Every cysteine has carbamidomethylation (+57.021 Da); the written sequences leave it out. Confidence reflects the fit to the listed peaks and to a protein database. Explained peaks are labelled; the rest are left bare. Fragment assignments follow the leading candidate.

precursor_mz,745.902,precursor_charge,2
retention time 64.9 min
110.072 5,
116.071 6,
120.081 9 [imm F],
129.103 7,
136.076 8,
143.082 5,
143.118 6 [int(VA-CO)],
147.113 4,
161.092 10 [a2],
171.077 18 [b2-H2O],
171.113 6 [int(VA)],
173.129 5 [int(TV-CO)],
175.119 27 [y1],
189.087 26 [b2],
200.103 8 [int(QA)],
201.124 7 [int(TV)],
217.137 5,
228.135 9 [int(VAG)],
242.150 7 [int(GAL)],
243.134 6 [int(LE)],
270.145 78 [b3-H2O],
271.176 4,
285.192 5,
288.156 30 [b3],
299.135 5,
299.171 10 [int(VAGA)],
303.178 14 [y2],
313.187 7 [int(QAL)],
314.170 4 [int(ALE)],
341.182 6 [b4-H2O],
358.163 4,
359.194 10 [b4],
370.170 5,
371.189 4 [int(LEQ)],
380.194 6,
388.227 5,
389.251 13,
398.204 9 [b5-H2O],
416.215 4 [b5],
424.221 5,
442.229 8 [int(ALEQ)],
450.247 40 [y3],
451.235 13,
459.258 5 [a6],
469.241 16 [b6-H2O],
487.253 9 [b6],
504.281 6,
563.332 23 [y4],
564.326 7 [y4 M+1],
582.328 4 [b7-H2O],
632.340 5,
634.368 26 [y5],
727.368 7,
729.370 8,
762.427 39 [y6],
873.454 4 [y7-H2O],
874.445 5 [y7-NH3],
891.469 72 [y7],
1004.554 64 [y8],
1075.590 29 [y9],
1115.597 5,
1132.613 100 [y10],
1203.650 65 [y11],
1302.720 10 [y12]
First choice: STVAGALEQALFQR
ID confidence: 99%
Other candidates: n/a
PTMs: none
Theoretical neutral mass: 1489.7889 Da
Matched intensity: 86%
Protein match: Adenylyl-sulfate kinase (cysC, A0A6L9JRU9)
Taxon: Photorhabdus laumondii
Neutral mass: 1489.789 Da
Order not shown by the fragments: S1-T2

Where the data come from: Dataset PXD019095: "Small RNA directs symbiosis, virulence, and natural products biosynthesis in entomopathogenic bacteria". Taxonomy: Photorhabdus laumondii. Digested with trypsin. The experiment used Q Exactive as its mass spectrometer.